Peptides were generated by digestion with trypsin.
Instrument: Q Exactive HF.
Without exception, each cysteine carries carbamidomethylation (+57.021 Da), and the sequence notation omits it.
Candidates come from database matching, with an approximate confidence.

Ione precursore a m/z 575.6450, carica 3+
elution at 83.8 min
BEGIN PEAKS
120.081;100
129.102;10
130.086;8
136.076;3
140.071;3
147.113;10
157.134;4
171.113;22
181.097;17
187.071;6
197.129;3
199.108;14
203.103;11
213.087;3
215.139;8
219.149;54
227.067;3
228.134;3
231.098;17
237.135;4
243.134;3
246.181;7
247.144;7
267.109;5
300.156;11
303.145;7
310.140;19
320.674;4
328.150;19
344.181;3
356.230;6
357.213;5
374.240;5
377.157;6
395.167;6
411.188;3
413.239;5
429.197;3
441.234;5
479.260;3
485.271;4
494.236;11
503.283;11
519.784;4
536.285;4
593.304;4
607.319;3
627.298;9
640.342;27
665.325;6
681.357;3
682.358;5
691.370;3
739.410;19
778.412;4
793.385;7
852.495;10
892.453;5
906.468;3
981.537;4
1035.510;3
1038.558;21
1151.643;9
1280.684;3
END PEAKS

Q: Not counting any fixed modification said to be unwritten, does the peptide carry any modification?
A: The answer is no.

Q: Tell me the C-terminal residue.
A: Lysine (K)

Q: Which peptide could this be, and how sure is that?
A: FVPTELGEIVHEQVK
Certainty: 99%

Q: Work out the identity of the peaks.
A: {"120.081": "immonium F", "129.102": "y_1-H2O+", "130.086": "y_1-NH3+", "147.113": "y_1+", "171.113": "internal LG", "181.097": "internal PT-H2O", "187.071": "internal GE", "197.129": "internal VP", "199.108": "internal PT", "203.103": "internal TE-CO", "213.087": "internal TE-H2O", "215.139": "internal EL-CO", "219.149": "a_2+", "228.134": "internal QV", "231.098": "internal TE", "237.135": "internal VH", "243.134": "internal EL", "246.181": "y_2+", "247.144": "b_2+", "267.109": "internal HE", "300.156": "internal ELG", "310.140": "internal PTE-H2O", "320.674": "y_5++", "328.150": "internal PTE", "344.181": "internal TEL", "356.230": "y_3-H2O+", "357.213": "y_3-NH3+", "374.240": "y_3+", "377.157": "internal HEQ-H2O", "395.167": "internal HEQ", "413.239": "internal LGEI", "429.197": "internal ELGE", "441.234": "internal PTEL", "479.260": "internal EIVH", "485.271": "y_4-H2O+", "494.236": "internal VHEQ", "503.283": "y_4+", "519.784": "y_9++", "627.298": "internal PTELGE", "640.342": "y_5+", "691.370": "y_12++", "739.410": "y_6+", "852.495": "y_7+", "981.537": "y_8+", "1038.558": "y_9+", "1151.643": "y_10+", "1280.684": "y_11+"}

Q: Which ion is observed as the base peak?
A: m/z 120.081 = immonium F; the immonium ion of phenylalanine.